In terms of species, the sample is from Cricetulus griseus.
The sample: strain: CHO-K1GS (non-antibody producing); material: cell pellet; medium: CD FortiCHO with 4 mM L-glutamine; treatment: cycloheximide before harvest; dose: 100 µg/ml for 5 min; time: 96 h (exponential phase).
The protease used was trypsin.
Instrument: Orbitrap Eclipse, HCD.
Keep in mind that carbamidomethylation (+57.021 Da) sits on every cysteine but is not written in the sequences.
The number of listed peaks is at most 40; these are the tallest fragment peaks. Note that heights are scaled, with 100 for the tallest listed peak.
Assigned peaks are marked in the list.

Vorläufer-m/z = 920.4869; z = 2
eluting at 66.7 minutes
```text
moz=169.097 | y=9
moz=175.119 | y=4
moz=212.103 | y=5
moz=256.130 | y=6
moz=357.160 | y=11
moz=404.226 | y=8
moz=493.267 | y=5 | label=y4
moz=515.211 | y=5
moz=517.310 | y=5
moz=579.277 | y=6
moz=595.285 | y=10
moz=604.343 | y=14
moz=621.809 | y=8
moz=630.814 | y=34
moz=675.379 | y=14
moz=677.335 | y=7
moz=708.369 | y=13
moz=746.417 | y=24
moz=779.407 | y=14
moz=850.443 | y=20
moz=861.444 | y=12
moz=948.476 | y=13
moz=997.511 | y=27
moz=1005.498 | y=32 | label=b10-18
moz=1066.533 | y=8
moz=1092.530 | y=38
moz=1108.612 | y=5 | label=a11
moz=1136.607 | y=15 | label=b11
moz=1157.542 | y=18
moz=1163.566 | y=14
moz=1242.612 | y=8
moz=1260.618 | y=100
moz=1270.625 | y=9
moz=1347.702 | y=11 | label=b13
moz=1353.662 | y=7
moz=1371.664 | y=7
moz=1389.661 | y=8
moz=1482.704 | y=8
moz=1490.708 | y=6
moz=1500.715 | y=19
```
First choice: RTPAPSPQTSLPNPITY (0.60)
Neutral mass: 1838.959 Da